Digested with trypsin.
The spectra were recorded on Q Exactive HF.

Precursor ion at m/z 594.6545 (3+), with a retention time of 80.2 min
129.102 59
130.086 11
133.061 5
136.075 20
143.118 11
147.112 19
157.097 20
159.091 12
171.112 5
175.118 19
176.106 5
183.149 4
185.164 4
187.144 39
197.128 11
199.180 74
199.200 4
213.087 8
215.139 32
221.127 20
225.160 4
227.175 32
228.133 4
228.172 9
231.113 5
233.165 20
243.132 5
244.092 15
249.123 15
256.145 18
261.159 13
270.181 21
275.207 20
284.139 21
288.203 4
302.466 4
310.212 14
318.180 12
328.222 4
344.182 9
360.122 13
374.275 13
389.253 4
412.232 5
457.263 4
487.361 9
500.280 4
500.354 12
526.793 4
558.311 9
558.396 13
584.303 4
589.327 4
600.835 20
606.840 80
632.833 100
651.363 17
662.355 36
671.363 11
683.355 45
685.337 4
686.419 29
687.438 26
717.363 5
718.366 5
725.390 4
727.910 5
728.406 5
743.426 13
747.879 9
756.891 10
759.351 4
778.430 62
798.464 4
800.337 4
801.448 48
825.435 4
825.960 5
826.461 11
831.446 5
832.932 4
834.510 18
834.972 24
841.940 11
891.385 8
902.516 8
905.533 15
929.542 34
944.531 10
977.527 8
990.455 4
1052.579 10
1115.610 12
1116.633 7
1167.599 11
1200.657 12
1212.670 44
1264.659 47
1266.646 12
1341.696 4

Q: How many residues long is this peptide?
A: Residue count: 16.

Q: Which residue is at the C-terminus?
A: Lysine [K].

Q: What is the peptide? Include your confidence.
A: VGLFTPDM[Oxidation]AFEAIVKK (confidence 99%)

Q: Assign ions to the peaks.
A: a2 129.102 | y1-NH3 130.086 | y1 147.112 | b2 157.097 | b3 270.181 | y2 275.207 | GLF internal 318.180 | PDM[Oxidation] internal 360.122 | y3 374.275 | y4 487.361 | b5-H2O 500.280 | y9 2+ 526.793 | y5 558.396 | y10 2+ 584.303 | y11-CH4SO 2+ 600.835 | y11 2+ 632.833 | y12 2+ 683.355 | y6 687.438 | y13-H2O 2+ 747.879 | y13 2+ 756.891 | y15-H2O 2+ 832.932 | y7 834.510 | y15 2+ 841.940 | y9 1052.579 | y10 1167.599 | y11-CH4SO 1200.657 | y11 1264.659
Looks chimeric with: ILTLEPWKDGEVLLR (3+), giving y1 175.118 | b2 227.175 | y2 288.203 | b3 328.222 | y4 500.354 | y6 686.419 | y7 801.448 | y8 929.542 | y10 1212.670